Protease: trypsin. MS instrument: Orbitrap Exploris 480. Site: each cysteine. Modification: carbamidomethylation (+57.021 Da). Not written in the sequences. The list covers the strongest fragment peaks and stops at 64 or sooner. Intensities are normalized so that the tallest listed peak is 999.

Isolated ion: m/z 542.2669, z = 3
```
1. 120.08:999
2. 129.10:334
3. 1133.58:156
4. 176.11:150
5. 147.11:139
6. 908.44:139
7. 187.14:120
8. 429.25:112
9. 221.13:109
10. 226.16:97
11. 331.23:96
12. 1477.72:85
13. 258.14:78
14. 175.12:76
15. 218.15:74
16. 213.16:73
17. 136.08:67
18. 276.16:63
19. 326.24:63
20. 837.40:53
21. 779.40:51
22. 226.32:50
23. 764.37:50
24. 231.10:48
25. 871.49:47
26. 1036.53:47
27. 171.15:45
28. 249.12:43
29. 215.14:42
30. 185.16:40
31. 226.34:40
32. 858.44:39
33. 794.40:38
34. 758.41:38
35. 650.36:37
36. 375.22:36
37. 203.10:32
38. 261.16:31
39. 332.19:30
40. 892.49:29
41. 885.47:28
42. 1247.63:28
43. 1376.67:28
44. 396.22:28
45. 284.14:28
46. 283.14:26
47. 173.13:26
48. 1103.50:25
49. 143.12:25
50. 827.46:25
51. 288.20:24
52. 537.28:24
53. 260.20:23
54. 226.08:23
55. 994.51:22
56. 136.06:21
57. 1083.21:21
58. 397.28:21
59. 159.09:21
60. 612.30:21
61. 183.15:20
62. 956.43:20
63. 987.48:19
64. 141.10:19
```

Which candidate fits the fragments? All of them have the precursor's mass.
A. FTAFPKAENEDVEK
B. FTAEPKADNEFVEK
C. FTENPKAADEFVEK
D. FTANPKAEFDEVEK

Final answer: C, FTENPKAADEFVEK. Matched fragment ions of the b and y series: 6 for A, 7 for B, 12 for C and 6 for D.

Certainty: very strong
Labelled peaks: 120.08 -> imm F | 129.10 -> y_1-18 | 147.11 -> y_1 | 203.10 -> internal TE-28 | 221.13 -> a_2 | 226.16 -> internal PK | 231.10 -> internal TE | 249.12 -> b_2 | 258.14 -> y_2-18 | 276.16 -> y_2 | 375.22 -> y_3 | 612.30 -> internal PKAADE | 837.40 -> y_7 | 908.44 -> y_8 | 1036.53 -> y_9 | 1103.50 -> b_10 | 1133.58 -> y_10 | 1247.63 -> y_11 | 1376.67 -> y_12 | 1477.72 -> y_13
Likely interfering peptide: QVAGTM[+15.9949]KLELAQYR, 3+, precursor 541.96. Ions: 175.12 -> y_1 | 537.28 -> y_4 | 650.36 -> y_5 | 779.40 -> y_6 | 892.49 -> y_7